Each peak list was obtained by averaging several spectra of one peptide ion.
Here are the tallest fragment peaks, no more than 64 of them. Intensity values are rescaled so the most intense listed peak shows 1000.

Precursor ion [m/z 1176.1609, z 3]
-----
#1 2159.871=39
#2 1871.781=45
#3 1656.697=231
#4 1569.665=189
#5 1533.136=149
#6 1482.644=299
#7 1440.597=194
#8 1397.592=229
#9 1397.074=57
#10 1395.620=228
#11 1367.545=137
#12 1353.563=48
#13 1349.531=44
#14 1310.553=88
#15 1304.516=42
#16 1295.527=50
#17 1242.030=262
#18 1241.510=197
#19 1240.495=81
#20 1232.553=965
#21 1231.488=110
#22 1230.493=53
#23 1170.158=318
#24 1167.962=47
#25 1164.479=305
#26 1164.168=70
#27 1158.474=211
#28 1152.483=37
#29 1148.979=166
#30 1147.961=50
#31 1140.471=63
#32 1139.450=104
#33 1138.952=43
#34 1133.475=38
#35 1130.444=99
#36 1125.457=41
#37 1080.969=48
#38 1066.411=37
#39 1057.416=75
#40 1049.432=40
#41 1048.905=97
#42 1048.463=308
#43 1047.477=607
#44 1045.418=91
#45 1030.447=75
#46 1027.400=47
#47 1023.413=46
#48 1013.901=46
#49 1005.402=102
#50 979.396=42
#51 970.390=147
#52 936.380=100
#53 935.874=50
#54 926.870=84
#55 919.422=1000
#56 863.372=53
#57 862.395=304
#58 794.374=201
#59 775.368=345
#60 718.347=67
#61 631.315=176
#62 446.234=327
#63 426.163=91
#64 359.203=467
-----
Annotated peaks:
| m/z | ion |
|---|---|
| 359.203 | y3+ |
| 446.234 | y4+ |
| 631.315 | y6+ |
| 718.347 | y7+ |
| 775.368 | y8+ |
| 862.395 | y9+ |
| 919.422 | y10+ |
| 1047.477 | y11+ |
| 1232.553 | y13+ |
| 1395.620 | y14+ |
| 1482.644 | y15+ |
| 1569.665 | y16+ |
| 1656.697 | y17+ |
| 1871.781 | y19+ |
| 936.380 | y19++ |
| 2159.871 | y23+ |
| 1148.979 | y24++ |
| 1241.510 | y26++ |
| 1353.563 | y28++ |
| 1397.074 | y29++ |
| 1440.597 | y30++ |
| 1533.136 | y32++ |
| 1045.418 | b11+ |
| 1230.493 | b13+ |
| 1367.545 | b14+ |
| 935.874 | b20++ |
| 979.396 | b21++ |
| 1066.411 | b23++ |
| 1147.961 | b24++ |
| 1240.495 | b26++ |
| 1304.516 | b27++ |
| 1030.447 | y11-NH3+ |
| 1158.474 | y12-NH3+ |
| 1140.471 | y24-NH3++ |
| 1027.400 | b11-H2O+ |
| 1349.531 | b14-H2O+ |
| 926.870 | b20-H2O++ |
| 970.390 | b21-H2O++ |
| 1013.901 | b22-H2O++ |
| 1057.416 | b23-H2O++ |
| 1138.952 | b24-H2O++ |
| 1139.450 | b24-NH3++ |
| 1167.962 | b25-NH3++ |
| 1231.488 | b26-H2O++ |
| 1295.527 | b27-H2O++ |
| 1170.158 | prec-H2O+++ |
| 1048.463 | y11+ iso1 |
| 1242.030 | y26++ iso1 |
Candidate: EGSSTGQSSSHGQHGSGSSQSSSYGQQGSGSGQSPSR
Posterior probability: 0.99
Close rivals: n/a
Molecular formula: C134H208N50O63
Calculated mass: 3525.4609 Da
Backbone bonds with an ion: 21 of 36
From protein: Hornerin (HRNR, Q86YZ3)
Stretches of unproven order: E1-T5, G6-Q7, S10-H11, G12-Q13, G15-S18, S19-Q20, G25-Q26, G32-Q33, P35-R37

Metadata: In terms of species, the sample is from Homo sapiens. Frag. method: HCD.